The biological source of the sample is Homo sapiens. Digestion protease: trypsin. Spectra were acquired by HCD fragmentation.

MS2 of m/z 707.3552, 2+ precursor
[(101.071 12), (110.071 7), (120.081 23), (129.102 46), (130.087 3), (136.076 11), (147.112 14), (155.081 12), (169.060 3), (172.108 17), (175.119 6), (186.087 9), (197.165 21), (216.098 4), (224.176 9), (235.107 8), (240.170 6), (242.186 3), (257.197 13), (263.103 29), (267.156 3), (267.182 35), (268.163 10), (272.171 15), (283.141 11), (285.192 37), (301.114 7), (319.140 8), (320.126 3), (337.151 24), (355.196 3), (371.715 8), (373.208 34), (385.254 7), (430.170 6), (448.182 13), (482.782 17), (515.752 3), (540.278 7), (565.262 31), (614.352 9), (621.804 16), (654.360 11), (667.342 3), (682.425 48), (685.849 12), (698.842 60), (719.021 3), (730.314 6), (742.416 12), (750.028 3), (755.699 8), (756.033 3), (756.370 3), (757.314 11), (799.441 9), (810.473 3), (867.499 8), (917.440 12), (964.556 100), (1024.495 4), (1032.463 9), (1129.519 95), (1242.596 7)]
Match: [Carbamyl]-KLPDGMDQLPEK - 0.98
Chemical formula: C60H100N16O21S; Calculated monoisotopic mass: 1412.6970 Da; Mass error: -0.8 ppm; Cleavages seen: 7 of 11; Protein: MORC family CW-type zinc finger protein 3 (MORC3, Q14149); Location: 421-432; Species: Homo sapiens; Observed mass: 1412.696 Da
Peaks accounted for: 147.112 [y1] | 373.208 [y3] | 614.352 [y5] | 917.440 [y8] | 1032.463 [y9] | 1129.519 [y10] | 565.262 [y10++] | 1242.596 [y11] | 621.804 [y11++] | 172.108 [b1] | 285.192 [b2] | 129.102 [y1-H2O] | 130.087 [y1-NH3] | 355.196 [y3-H2O] | 267.182 [b2-H2O] | 268.163 [b2-NH3] | 257.197 [a2] | 698.842 [parent-NH3++] | 101.071 [imm(Q)]
Apparently also in the isolation window: FDGQPGQPSLLPR (2+, m/z 706.37): 175.119 [y1] | 263.103 [b2] | 272.171 [y2] | 320.126 [b3] | 385.254 [y3] | 448.182 [b4] | 682.425 [y6] | 730.314 [b7] | 867.499 [y8] | 964.556 [y9]